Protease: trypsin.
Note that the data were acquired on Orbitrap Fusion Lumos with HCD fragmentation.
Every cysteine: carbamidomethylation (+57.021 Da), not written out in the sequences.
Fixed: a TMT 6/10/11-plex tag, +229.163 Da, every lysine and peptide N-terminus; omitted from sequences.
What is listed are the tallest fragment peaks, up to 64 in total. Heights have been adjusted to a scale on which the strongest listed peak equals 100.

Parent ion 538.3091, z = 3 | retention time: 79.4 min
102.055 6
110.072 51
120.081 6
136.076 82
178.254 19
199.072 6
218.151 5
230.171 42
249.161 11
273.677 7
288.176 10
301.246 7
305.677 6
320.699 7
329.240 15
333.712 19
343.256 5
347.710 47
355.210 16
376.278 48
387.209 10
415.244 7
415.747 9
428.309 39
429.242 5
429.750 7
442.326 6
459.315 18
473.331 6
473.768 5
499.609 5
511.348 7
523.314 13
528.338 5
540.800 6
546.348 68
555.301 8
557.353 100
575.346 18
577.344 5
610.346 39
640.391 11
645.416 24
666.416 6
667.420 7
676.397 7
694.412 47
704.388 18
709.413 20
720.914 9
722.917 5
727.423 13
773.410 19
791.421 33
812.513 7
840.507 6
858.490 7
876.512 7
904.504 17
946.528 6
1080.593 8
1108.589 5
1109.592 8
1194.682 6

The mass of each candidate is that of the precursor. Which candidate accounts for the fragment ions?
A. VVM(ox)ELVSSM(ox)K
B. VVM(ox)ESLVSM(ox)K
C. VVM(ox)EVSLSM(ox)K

Best fit: B
The number of matched b and y ions is 8 for A, 12 for B and 8 for C.

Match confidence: confident
Marked peaks: 102.055 is Imm-E, 230.171 is intact tag, 273.677 is y3-CH4SO 2+, 301.246 is a1, 305.677 is y3 2+, 329.240 is b1, 355.210 is y4 2+, 376.278 is y1, 428.309 is b2, 459.315 is y2-CH4SO, 511.348 is b3-CH4SO, 523.314 is y2, 546.348 is y3-CH4SO, 575.346 is b3, 610.346 is y3, 640.391 is b4-CH4SO, 645.416 is y4-CH4SO, 676.397 is a4, 704.388 is b4, 709.413 is y4, 727.423 is b5-CH4SO, 773.410 is b5-H2O, 791.421 is b5, 840.507 is b6-CH4SO, 876.512 is a6, 904.504 is b6